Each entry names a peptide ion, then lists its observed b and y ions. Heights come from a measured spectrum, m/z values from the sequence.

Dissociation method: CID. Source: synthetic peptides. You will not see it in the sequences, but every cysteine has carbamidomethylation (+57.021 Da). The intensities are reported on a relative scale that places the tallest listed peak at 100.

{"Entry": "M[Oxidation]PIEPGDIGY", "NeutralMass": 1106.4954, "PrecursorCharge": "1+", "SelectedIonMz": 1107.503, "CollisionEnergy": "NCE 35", "peaks": [[960.467, 2, "y9"], [926.429, 15, "b9"], [869.407, 28, "b8"], [863.415, 3, "y8"], [756.323, 10, "b7"], [750.330, 18, "y7"], [641.296, 4, "b6"], [621.288, 100, "y6"], [584.275, 2, "b5"], [524.235, 1, "y5"], [487.222, 8, "b4"], [358.180, 1, "b3"]]}

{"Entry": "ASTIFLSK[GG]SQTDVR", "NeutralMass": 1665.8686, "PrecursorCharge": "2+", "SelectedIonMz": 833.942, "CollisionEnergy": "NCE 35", "peaks": [[1492.764, 16, "b13"], [1407.759, 1, "y11"], [1393.696, 28, "b12"], [1294.675, 40, "y10"], [1278.669, 10, "b11"], [1177.621, 14, "b10"], [1147.607, 46, "y9"], [1049.563, 9, "b9"], [1034.522, 100, "y8"], [962.531, 25, "b8"], [947.490, 41, "y7"], [798.423, 5, "y13++"], [754.907, 12, "y12++"], [720.393, 6, "b7"], [705.353, 87, "y6"], [704.383, 10, "y11++"], [697.352, 1, "b12++"], [647.841, 17, "y10++"], [633.361, 9, "b6"], [618.321, 22, "y5"], [589.314, 6, "b10++"], [574.307, 3, "y9++"], [520.277, 8, "b5"], [517.765, 4, "y8++"], [490.262, 19, "y4"], [474.249, 2, "y7++"], [389.214, 15, "y3"], [373.208, 5, "b4"], [274.187, 33, "y2"], [260.124, 1, "b3"]]}

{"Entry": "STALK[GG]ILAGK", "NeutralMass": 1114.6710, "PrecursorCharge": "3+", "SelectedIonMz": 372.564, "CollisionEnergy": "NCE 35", "peaks": [[743.477, 1, "y6"], [728.430, 11, "b6"], [615.346, 11, "b5"], [514.827, 8, "y9++"], [501.340, 100, "y5"], [485.290, 14, "b9++"], [464.303, 74, "y8++"], [456.779, 32, "b8++"], [428.784, 19, "y7++"], [421.261, 21, "b7++"], [388.255, 83, "y4"], [364.719, 32, "b6++"], [308.177, 24, "b5++"], [275.171, 69, "y3"], [260.124, 17, "b3"], [251.173, 7, "y5++"], [204.134, 17, "y2"], [194.631, 14, "y4++"], [189.087, 18, "b2"], [147.113, 12, "y1"]]}

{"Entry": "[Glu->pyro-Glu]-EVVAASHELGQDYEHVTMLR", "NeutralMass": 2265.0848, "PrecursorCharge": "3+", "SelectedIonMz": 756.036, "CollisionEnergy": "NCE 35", "peaks": [[1510.681, 13, "b14"], [1461.715, 4, "y12"], [1381.638, 6, "b13"], [1348.631, 8, "y11"], [1291.610, 2, "y10"], [1218.575, 32, "b12"], [1163.551, 10, "y9"], [1103.548, 10, "b11"], [1048.524, 13, "y8"], [1046.494, 10, "b19++"], [1028.500, 3, "y18++"], [989.952, 5, "b18++"], [978.965, 34, "y17++"], [975.489, 8, "b10"], [943.447, 53, "y16++"], [924.432, 7, "b17++"], [918.468, 25, "b9"], [907.928, 100, "y15++"], [885.461, 23, "y7"], [873.908, 33, "b16++"], [864.412, 58, "y14++"], [824.374, 62, "b15++"], [805.384, 21, "b8"], [795.883, 27, "y13++"], [756.419, 1, "y6"], [731.361, 48, "y12++"], [691.323, 1, "b13++"], [676.341, 14, "b7"], [674.819, 41, "y11++"], [646.309, 10, "y10++"], [619.360, 50, "y5"], [609.791, 7, "b12++"], [582.279, 14, "y9++"], [539.282, 6, "b6"], [524.766, 39, "y8++"], [520.291, 76, "y4"], [488.248, 1, "b10++"], [459.738, 1, "b9++"], [452.250, 12, "b5"], [443.234, 3, "y7++"], [419.243, 10, "y3"], [381.213, 29, "b4"], [378.713, 29, "y6++"], [338.674, 1, "b7++"], [310.176, 30, "b3"], [288.203, 4, "y2"], [260.649, 1, "y4++"]]}

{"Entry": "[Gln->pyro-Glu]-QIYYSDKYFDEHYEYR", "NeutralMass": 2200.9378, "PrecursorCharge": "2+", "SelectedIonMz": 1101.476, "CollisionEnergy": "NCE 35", "peaks": [[1864.770, 13, "b14"], [1814.766, 1, "y13"], [1735.728, 7, "b13"], [1651.702, 12, "y12"], [1572.664, 12, "b12"], [1564.670, 9, "y11"], [1449.643, 19, "y10"], [1435.605, 3, "b11"], [1321.548, 86, "y9"], [1306.563, 46, "b10"], [1191.536, 5, "b9"], [1158.485, 78, "y8"], [1045.960, 8, "y15++"], [1044.467, 20, "b8"], [1014.420, 3, "b15++"], [1011.417, 45, "y7"], [989.418, 17, "y14++"], [932.889, 1, "b14++"], [907.886, 12, "y13++"], [896.390, 100, "y6"], [881.404, 2, "b7"], [826.355, 13, "y12++"], [786.836, 1, "b12++"], [782.839, 6, "y11++"], [767.347, 45, "y5"], [753.309, 2, "b6"], [725.325, 48, "y10++"], [661.278, 5, "y9++"], [638.282, 5, "b5"], [630.288, 19, "y4"], [579.746, 1, "y8++"], [551.250, 7, "b4"], [467.225, 8, "y3"], [388.187, 6, "b3"], [338.182, 16, "y2"]]}

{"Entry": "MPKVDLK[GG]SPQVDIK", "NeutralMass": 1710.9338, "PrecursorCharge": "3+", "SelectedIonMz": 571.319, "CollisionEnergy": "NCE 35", "peaks": [[1013.545, 13, "b8"], [926.513, 10, "b7"], [790.954, 95, "y13++"], [786.436, 67, "y7"], [783.421, 15, "b13++"], [742.428, 11, "y12++"], [726.879, 100, "b12++"], [699.404, 82, "y6"], [684.375, 17, "b6"], [678.380, 7, "y11++"], [669.366, 9, "b11++"], [628.846, 3, "y10++"], [619.832, 10, "b10++"], [602.351, 6, "y5"], [555.802, 13, "b9++"], [514.790, 17, "y8++"], [507.276, 50, "b8++"], [474.292, 9, "y4"], [463.760, 57, "b7++"], [456.264, 9, "b4"], [393.721, 9, "y7++"], [375.224, 7, "y3"], [357.195, 6, "b3"], [350.205, 21, "y6++"], [342.691, 5, "b6++"], [260.197, 51, "y2"], [229.101, 3, "b2"], [228.636, 1, "b4++"]]}

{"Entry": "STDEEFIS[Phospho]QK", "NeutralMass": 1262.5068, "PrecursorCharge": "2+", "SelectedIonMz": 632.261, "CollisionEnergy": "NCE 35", "peaks": [[1117.409, 1, "b9"], [1075.434, 27, "y8"], [989.350, 1, "b8"], [960.407, 8, "y7"], [831.365, 16, "y6"], [822.352, 49, "b7"], [709.268, 15, "b6"], [702.322, 20, "y5"], [588.745, 19, "y9++"], [562.199, 17, "b5"], [555.254, 17, "y4"], [538.221, 52, "y8++"], [480.707, 2, "y7++"], [442.170, 100, "y3"], [433.157, 12, "b4"], [416.186, 8, "y6++"], [304.114, 7, "b3"], [275.171, 3, "y2"], [189.087, 4, "b2"]]}

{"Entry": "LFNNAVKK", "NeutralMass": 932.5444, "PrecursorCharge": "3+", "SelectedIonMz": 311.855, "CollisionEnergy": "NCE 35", "peaks": [[489.246, 3, "b4"], [445.313, 2, "y4"], [410.737, 100, "y7++"], [375.203, 1, "b3"], [374.276, 6, "y3"], [337.203, 62, "y6++"], [275.208, 2, "y2"], [261.160, 7, "b2"], [147.113, 1, "y1"]]}

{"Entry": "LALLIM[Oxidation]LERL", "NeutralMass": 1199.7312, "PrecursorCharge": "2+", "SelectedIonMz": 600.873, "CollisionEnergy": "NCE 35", "peaks": [[1087.654, 2, "y9"], [1069.644, 10, "b9"], [1016.617, 11, "y8"], [913.543, 12, "b8"], [903.533, 21, "y7"], [790.449, 49, "y6"], [784.500, 8, "b7"], [677.365, 27, "y5"], [671.416, 10, "b6"], [544.331, 8, "y9++"], [535.326, 100, "b9++"], [530.330, 17, "y4"], [524.381, 11, "b5"], [508.812, 32, "y8++"], [452.270, 7, "y7++"], [417.246, 10, "y3"], [411.297, 17, "b4"], [395.728, 4, "y6++"], [298.213, 18, "b3"], [288.203, 9, "y2"], [185.128, 4, "b2"]]}